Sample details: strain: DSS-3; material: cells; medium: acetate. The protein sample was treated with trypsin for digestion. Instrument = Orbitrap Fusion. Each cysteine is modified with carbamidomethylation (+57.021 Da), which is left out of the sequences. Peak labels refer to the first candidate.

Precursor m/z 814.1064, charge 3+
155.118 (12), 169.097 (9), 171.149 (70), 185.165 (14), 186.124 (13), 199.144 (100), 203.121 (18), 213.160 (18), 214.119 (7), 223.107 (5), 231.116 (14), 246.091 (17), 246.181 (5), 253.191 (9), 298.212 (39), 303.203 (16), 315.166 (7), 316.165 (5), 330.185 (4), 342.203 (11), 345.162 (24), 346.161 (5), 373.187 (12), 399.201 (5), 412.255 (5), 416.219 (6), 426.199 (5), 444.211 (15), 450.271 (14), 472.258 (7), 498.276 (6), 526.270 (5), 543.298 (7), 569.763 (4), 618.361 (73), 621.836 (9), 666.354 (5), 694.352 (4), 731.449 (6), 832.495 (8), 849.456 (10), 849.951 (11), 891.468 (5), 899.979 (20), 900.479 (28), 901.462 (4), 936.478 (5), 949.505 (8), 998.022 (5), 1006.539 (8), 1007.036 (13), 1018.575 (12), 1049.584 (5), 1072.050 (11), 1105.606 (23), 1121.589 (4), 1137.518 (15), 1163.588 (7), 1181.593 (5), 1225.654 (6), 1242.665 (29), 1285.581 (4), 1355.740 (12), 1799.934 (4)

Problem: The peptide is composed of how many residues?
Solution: The peptide is 23 residues long.

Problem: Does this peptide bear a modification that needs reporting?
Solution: None.

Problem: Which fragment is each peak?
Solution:
- 199.144: b2
- 618.361: y6
- 171.149: a2
- 298.212: b3
- 1242.665: y11
- 900.479: y17^2 M+1
- 345.162: int VMN
- 1105.606: y10
- 899.979: y17^2
- 203.121: int VM-CO
- 213.160: int VI
- 246.091: int MN
- 303.203: y3
- 185.165: int VI-CO
- 450.271: y4
- 231.116: int VM
- 1007.036: y19^2 M+1
- 186.124: int NV-CO
- 373.187: int PAFG
- 1355.740: y12
- 1018.575: y9
- 849.951: y16^2 M+1
- 1072.050: y20^2
- 849.456: y16^2
- 169.097: int PA
- 621.836: y11^2
- 1006.539: y19^2
- 949.505: y18^2
- 832.495: y8
- 214.119: int NV
- 543.298: b5
- 472.258: int PAFGV
- 315.166: int NVT
- 731.449: y7
- 891.468: y17-NH3^2
- 526.270: b5-NH3
- 998.022: y19-NH3^2
- 316.165: int PAF
- 246.181: y2
- 1121.589: y21^2
- 330.185: int VVM

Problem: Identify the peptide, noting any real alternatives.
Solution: VVVMNVTGADVIHSWTIPAFGVK
Estimated confidence: 0.99

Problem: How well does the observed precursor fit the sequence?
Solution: Error -0.4 ppm vs. calculated m/z 814.1068.